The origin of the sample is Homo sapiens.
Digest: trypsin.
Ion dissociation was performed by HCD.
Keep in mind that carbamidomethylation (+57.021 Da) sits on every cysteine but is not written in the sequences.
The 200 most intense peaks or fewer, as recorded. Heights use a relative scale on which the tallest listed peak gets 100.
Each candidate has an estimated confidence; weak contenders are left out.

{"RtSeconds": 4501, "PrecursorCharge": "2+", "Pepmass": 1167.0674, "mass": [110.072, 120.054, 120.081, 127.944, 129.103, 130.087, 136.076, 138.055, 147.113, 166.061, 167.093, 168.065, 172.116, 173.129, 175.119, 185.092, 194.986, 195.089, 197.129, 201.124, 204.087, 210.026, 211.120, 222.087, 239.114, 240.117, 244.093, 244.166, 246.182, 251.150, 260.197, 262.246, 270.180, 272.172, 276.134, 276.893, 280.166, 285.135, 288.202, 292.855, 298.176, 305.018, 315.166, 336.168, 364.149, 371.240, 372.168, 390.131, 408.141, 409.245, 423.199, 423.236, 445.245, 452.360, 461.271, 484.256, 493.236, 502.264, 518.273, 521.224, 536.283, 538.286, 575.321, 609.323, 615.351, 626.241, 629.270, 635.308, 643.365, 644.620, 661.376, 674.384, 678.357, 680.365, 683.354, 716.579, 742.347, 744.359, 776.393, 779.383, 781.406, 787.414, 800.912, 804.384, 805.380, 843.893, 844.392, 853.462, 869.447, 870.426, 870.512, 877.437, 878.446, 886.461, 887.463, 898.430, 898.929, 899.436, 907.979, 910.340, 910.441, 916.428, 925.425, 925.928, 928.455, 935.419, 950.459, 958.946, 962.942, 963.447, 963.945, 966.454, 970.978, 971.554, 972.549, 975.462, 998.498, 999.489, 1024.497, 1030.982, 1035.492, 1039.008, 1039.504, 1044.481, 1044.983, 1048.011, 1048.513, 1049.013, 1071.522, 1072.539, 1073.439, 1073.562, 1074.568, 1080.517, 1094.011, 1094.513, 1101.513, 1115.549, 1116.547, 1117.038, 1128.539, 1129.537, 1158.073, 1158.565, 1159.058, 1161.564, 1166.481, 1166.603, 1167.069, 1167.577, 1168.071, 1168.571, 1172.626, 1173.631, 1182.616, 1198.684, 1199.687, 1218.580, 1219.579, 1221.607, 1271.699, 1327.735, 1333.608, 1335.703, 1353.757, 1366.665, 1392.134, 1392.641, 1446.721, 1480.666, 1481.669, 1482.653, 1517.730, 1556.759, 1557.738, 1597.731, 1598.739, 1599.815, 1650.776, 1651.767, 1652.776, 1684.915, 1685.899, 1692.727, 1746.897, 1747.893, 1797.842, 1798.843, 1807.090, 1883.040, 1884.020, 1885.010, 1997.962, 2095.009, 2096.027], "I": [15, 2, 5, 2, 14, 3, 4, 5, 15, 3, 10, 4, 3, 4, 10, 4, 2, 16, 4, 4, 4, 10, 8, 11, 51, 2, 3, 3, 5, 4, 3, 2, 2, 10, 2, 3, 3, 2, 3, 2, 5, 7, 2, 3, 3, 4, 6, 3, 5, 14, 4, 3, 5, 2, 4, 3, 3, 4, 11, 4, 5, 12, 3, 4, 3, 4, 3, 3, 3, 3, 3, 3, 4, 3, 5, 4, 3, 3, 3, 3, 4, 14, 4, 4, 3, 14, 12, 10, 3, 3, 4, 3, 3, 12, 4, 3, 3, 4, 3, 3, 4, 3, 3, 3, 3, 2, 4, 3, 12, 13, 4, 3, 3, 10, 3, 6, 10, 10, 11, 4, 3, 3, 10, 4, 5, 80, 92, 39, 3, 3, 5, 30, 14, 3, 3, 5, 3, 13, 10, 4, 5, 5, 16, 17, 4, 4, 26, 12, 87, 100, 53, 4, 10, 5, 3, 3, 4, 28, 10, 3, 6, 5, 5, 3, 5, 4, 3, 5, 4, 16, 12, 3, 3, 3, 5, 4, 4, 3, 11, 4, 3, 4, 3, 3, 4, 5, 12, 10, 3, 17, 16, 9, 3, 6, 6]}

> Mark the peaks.
m/z 147.113: y1 +K
m/z 246.182: y2 +V
m/z 409.245: y3 +Y
m/z 538.286: y4 +E
m/z 609.323: y5 +A
m/z 680.365: y6 +A
m/z 781.406: y7 +T
m/z 910.441: y8 +E
m/z 1024.497: y10 +GG
m/z 1161.564: y11 +H
m/z 1218.580: y12 +G
m/z 1333.608: y13 +D
m/z 1480.666: y14 +F
m/z 1650.776: y16 +GI
m/z 1797.842: y17 +F
m/z 899.436: y17(2+)
m/z 1997.962: y19 +SI
m/z 999.489: y19(2+)
m/z 2095.009: y20 +P
m/z 1048.011: y20(2+)
m/z 239.114: b2 +TH
m/z 336.168: b3 +P
m/z 423.199: b4 +S
m/z 536.283: b5 +I
m/z 683.354: b6 +F
m/z 853.462: b8 +GI
m/z 1115.549: b10 +FD
m/z 1366.665: b13 +GHG
m/z 898.430: b18(2+)
m/z 962.942: b19(2+) +E
m/z 1044.481: b20(2+) +Y
m/z 1094.011: b21(2+) +V
m/z 129.103: y1-H2O
m/z 130.087: y1-NH3
m/z 950.459: y9-NH3
m/z 1039.008: y20-H2O(2+)
m/z 1039.504: y20-NH3(2+)
m/z 518.273: b5-H2O
m/z 1035.492: b20-H2O(2+)
m/z 211.120: a2
m/z 1158.073: precursor-H2O(2+)
m/z 1167.069: precursor(2+)
m/z 167.093: internal GH-CO
m/z 173.129: internal SI-CO
m/z 185.092: internal PS
m/z 195.089: internal GH
m/z 201.124: internal SI
m/z 244.093: internal GGE
m/z 280.166: internal PSI-H2O
m/z 298.176: internal PSI
m/z 364.149: internal AEY
m/z 445.245: internal PSIF
m/z 502.264: internal PSIFG
m/z 615.351: internal PSIFGI
m/z 110.072: H immonium
m/z 120.081: F immonium
m/z 136.076: Y immonium
m/z 240.117: b2+i
m/z 898.929: b18(2+)+i
m/z 963.447: b19(2+)+i
m/z 963.945: b19(2+)+2i
m/z 1044.983: b20(2+)+i
m/z 1048.513: y20(2+)+i
m/z 1049.013: y20(2+)+2i
m/z 1094.513: b21(2+)+i
m/z 1116.547: b10+i
m/z 1158.565: precursor-H2O(2+)+i
m/z 1159.058: precursor-H2O(2+)+2i
m/z 1167.577: precursor(2+)+i
m/z 1168.071: precursor(2+)+2i
m/z 1168.571: precursor(2+)+3i
m/z 1219.579: y12+i
m/z 1481.669: y14+i
m/z 1651.767: y16+i
m/z 1652.776: y16+2i
m/z 1798.843: y17+i
m/z 2096.027: y20+i

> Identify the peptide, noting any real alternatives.
THPSIFGIFDGHGGETAAEYVK (confidence 0.99)